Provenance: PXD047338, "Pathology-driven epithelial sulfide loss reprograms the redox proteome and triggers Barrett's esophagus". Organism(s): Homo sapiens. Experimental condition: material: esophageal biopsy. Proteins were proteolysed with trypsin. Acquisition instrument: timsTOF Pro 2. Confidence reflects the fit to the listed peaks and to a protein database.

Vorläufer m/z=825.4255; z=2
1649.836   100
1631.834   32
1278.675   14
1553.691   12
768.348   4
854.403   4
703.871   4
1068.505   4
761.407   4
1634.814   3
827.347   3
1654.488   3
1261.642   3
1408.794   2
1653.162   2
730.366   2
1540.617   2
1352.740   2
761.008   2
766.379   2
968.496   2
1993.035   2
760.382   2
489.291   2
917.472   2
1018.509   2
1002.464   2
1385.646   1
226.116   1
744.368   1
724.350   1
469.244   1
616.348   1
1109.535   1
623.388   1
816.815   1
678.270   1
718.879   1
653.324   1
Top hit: ENKPLTLSNYQTNK
Confidence in the match: highly likely, 85%
Modifications: none
Monoisotopic mass: 1648.8420 Da
Bonds covered: 4 of 13
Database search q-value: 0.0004
Taxon: Homo sapiens
Fragment matches: b4 at 469.244, y5 at 653.324, y7 at 854.403, y11-NH3 at 1261.642, y11 at 1278.675